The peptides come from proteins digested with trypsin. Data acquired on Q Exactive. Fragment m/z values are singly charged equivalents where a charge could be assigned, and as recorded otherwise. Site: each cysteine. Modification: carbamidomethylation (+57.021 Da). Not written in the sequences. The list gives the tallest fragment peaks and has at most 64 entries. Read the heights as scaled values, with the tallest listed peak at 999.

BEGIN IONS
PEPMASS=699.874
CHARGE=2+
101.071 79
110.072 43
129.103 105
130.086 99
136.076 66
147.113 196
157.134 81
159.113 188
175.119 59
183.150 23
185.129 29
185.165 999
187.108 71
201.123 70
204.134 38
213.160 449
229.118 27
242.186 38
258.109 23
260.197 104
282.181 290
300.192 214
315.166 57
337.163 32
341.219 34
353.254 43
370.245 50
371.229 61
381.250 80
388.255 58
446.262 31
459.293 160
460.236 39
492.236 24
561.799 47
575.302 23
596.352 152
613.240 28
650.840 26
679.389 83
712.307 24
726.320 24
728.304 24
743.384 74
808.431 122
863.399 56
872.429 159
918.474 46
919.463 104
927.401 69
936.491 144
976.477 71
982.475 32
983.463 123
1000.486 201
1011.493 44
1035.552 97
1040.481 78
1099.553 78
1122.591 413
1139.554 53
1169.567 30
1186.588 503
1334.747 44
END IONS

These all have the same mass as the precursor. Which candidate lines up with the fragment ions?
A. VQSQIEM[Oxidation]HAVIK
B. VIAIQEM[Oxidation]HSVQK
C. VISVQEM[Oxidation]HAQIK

C
The counts of b and y ions that match are 5 for A, 3 for B and 14 for C.

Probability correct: 0.99
Identified fragments: 185.165: a2, 1186.588: y10, 213.160: b2, 1122.591: y10-CH4SO, 282.181: b3-H2O, 300.192: b3, 1000.486: y8, 147.113: y1, 159.113: int(SV-CO), 459.293: y4, 872.429: y7, 596.352: y5, 936.491: y8-CH4SO, 983.463: y8-NH3, 808.431: y7-CH4SO, 129.103: y1-H2O, 260.197: y2, 130.086: y1-NH3, 1035.552: y9-CH4SO, 679.389: y6-CH4SO, 381.250: b4-H2O, 101.071: imm. Q, 1099.553: y9, 743.384: y6, 187.108: int(SV), 201.123: int(IS), 371.229: y3-NH3, 388.255: y3, 315.166: int(SVQ), 1139.554: b10, 370.245: y3-H2O, 1011.493: b9, 110.072: imm. H, 242.186: y2-H2O, 337.163: int(HAQ), 982.475: y8-H2O, 1169.567: y10-NH3, 492.236: y8-NH3++, 258.109: int(QE)